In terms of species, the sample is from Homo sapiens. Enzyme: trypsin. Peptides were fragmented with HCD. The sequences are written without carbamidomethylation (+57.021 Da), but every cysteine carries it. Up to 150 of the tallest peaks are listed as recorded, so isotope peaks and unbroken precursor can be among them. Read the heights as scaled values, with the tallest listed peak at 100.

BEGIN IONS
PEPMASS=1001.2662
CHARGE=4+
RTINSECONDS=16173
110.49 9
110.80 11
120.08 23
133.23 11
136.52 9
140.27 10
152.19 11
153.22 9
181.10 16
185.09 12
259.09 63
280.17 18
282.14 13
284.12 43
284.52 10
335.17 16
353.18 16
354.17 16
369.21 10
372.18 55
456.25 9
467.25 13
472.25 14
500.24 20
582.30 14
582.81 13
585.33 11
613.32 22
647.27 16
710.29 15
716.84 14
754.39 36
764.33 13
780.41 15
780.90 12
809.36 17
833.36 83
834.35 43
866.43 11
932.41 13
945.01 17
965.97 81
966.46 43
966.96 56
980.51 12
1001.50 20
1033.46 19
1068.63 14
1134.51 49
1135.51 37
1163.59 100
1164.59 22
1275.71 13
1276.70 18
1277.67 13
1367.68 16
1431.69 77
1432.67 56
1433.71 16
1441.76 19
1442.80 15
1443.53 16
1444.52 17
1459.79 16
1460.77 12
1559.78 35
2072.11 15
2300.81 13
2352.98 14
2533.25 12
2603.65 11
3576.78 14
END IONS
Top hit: EEILQPPEPHPVPPILTPSPPSAFPTVTTVWQDNDR
ID confidence: 90%
Alternatives: -
PTMs: none | Elemental formula: C183H277N45O56 | Error: +3.6 ppm | Bond coverage: 11 of 35 | Species: Homo sapiens
Assignments: 833.36 y6+, 965.97 y17++, 1431.69 y12+, 259.09 b2+, 372.18 b3+, 1134.51 y9+, 1135.51 y9+ isotope, 120.08 F immonium, 613.32 b5+, 1033.46 y8+, 354.17 b3-H2O+, 353.18 internal-PPSA, 647.27 y5+, 2072.11 b19+, 932.41 y7+, 1277.67 b24-NH3++, 282.14 internal-PSP, 467.25 b4-H2O+, 780.90 b14++, 585.33 a5+